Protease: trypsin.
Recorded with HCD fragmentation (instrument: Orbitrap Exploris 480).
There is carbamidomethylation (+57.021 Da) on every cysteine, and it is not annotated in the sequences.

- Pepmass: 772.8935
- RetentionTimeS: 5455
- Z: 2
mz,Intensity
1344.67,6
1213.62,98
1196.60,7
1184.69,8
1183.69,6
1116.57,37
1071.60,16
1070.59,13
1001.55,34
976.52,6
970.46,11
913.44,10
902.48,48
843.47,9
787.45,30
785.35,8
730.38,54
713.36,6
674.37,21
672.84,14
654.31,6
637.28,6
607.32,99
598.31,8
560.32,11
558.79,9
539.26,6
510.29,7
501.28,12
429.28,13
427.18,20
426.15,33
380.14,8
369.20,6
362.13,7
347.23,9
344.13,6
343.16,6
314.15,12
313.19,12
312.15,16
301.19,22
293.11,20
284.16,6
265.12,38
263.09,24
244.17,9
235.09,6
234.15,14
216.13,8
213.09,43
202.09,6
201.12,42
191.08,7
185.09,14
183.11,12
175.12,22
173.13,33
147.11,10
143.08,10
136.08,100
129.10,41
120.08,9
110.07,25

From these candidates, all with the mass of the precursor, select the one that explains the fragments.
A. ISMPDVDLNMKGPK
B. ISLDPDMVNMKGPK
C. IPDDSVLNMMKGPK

A
Matched b and y ions by option: 17 for A, 11 for B and 5 for C.

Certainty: 99%
Peaks accounted for: 129.10 = y1-H2O, 147.11 = y1, 173.13 = a2, 183.11 = b2-H2O, 185.09 = int. PD-CO, 201.12 = b2, 213.09 = int. PD, 244.17 = y2, 284.16 = y3-NH3, 301.19 = y3, 312.15 = int. PDV, 314.15 = b3-H2O, 343.16 = int. DLN, 344.13 = int. MPD, 427.18 = int. PDVD, 429.28 = y4, 501.28 = y9++, 558.79 = y10++, 560.32 = y5, 598.31 = y11-H2O++, 607.32 = y11++, 654.31 = int. PDVDLN, 672.84 = y12++, 674.37 = y6, 787.45 = y7, 902.48 = y8, 1001.55 = y9, 1116.57 = y10, 1196.60 = y11-NH3, 1213.62 = y11, 1344.67 = y12